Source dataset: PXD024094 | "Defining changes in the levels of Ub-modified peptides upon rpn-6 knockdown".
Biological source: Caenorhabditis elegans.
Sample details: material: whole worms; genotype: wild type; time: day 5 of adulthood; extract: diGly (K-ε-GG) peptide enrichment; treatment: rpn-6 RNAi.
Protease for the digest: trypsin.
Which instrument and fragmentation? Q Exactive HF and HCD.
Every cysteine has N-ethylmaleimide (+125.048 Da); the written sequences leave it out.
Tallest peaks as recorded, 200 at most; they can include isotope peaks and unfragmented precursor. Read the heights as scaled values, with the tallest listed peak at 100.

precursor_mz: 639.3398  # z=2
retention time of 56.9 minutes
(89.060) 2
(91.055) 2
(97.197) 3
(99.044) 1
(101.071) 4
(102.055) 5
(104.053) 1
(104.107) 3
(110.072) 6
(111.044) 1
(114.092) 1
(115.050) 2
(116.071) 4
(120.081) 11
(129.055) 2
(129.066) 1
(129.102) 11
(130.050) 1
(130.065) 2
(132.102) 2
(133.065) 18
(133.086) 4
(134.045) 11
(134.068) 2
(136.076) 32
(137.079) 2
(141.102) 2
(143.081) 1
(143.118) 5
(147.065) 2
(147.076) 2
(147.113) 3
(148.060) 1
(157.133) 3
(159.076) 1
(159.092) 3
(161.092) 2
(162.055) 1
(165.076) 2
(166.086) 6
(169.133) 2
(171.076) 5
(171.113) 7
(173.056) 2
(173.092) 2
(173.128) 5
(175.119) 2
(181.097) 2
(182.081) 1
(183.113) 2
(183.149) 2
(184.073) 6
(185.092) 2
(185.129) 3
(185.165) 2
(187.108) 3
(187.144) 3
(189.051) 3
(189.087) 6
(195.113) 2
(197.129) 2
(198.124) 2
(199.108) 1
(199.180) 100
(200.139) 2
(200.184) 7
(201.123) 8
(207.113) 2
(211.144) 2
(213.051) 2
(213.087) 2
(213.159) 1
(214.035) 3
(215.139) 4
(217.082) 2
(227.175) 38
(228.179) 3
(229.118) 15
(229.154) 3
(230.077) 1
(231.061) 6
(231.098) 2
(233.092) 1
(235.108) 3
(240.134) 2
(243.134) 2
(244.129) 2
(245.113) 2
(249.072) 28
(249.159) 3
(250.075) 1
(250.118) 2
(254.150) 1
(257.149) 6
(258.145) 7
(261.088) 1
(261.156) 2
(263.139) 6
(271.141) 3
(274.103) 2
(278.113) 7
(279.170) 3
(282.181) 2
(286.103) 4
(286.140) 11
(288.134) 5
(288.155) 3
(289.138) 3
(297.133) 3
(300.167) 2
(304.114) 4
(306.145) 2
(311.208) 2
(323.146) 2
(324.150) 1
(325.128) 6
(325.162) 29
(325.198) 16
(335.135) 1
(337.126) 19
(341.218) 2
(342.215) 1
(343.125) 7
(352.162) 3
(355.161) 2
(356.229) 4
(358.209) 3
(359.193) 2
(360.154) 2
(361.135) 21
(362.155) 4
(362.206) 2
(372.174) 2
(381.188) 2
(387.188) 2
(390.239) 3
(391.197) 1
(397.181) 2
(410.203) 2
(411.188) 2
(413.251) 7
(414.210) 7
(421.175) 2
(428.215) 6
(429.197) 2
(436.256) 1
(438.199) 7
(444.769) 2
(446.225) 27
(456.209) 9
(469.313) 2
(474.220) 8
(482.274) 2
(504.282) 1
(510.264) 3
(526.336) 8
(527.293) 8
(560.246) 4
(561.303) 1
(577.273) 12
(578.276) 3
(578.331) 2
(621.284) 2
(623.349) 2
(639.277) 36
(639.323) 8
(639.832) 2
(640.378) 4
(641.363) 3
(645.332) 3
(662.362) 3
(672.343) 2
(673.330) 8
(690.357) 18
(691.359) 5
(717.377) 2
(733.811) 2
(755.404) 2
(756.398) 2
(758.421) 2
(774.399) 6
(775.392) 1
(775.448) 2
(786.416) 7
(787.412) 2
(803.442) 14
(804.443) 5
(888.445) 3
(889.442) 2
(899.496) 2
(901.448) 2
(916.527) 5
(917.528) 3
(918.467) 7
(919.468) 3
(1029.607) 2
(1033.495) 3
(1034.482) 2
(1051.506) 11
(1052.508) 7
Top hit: LIYNGK(+114.04)ILDD 0.99
Mods: a diglycine remnant of ubiquitin on K6
Formula: C57H92N14O19
Precursor error: -1.0 ppm
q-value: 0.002
Protein: UV excision repair protein RAD23 (rad-23, Q23451)
Location: 47-56
Fragment matches:
* 134.045 = y1
* 136.076 = imm Y
* 137.079 = imm Y iso1
* 199.180 = a2
* 200.184 = a2 iso1
* 227.175 = b2
* 228.179 = b2 iso1
* 231.061 = y2-H2O
* 249.072 = y2
* 250.075 = y2 iso1
* 335.135 = YNG internal
* 359.193 = y5++
* 362.155 = y3
* 390.239 = b3
* 391.197 = IYN internal
* 413.251 = GK(+114.04)I internal
* 414.210 = NGK(+114.04) internal
* 469.313 = K(+114.04)IL internal
* 504.282 = b4
* 526.336 = GK(+114.04)IL internal
* 527.293 = NGK(+114.04)I internal
* 561.303 = b5
* 577.273 = YNGK(+114.04) internal
* 578.276 = YNGK(+114.04) internal iso1
* 717.377 = y5
* 774.399 = y6
* 775.448 = a6
* 786.416 = b6-NH3
* 787.412 = b6-NH3 iso1
* 803.442 = b6
* 804.443 = b6 iso1
* 888.445 = y7
* 889.442 = y7 iso1
* 899.496 = b7-NH3
* 916.527 = b7
* 917.528 = b7 iso1
* 1029.607 = b8
* 1033.495 = y8-H2O
* 1034.482 = y8-NH3
* 1051.506 = y8
* 1052.508 = y8 iso1